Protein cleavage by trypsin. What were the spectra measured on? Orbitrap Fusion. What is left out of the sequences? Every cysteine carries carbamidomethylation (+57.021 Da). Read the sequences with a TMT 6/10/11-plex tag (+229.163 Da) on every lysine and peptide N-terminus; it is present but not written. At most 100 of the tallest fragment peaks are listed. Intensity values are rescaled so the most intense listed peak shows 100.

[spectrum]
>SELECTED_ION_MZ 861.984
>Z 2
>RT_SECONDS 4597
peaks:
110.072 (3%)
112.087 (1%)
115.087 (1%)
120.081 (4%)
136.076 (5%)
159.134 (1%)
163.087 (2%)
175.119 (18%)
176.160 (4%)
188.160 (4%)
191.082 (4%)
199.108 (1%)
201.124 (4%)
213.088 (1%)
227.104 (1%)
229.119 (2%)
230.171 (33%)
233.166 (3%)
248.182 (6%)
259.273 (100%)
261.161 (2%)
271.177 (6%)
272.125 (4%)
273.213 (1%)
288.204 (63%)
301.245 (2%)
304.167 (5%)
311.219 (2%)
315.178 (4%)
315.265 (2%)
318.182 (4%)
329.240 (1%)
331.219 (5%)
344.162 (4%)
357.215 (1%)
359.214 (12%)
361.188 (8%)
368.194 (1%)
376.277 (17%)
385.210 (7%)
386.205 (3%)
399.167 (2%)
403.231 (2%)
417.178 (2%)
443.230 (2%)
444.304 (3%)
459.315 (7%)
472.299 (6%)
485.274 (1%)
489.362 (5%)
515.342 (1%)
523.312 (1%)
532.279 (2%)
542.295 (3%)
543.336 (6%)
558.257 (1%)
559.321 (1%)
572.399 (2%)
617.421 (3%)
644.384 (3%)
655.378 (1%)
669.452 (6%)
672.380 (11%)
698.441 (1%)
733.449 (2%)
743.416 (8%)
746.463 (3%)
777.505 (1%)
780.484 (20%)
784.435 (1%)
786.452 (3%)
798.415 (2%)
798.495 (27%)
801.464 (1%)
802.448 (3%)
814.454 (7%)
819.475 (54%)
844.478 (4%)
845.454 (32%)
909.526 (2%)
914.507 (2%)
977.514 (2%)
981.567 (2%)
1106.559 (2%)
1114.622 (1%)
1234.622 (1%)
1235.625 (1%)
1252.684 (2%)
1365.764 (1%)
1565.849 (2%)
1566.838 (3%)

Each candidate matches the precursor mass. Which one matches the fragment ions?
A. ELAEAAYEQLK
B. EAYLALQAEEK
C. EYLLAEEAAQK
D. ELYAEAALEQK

Result: A, ELAEAAYEQLK.

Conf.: high, 99%
Identified fragments: 136.08 [imm Y] | 230.17 [whole tag] | 331.22 [a1] | 359.21 [b1] | 376.28 [y1] | 444.30 [a2] | 472.30 [b2] | 489.36 [y2] | 515.34 [a3] | 543.34 [b3] | 617.42 [y3] | 644.38 [a4] | 672.38 [b4] | 743.42 [b5] | 746.46 [y4] | 814.45 [b6] | 909.53 [y5] | 977.51 [b7] | 1106.56 [b8] | 1234.62 [b9] | 1235.63 [b9 13C]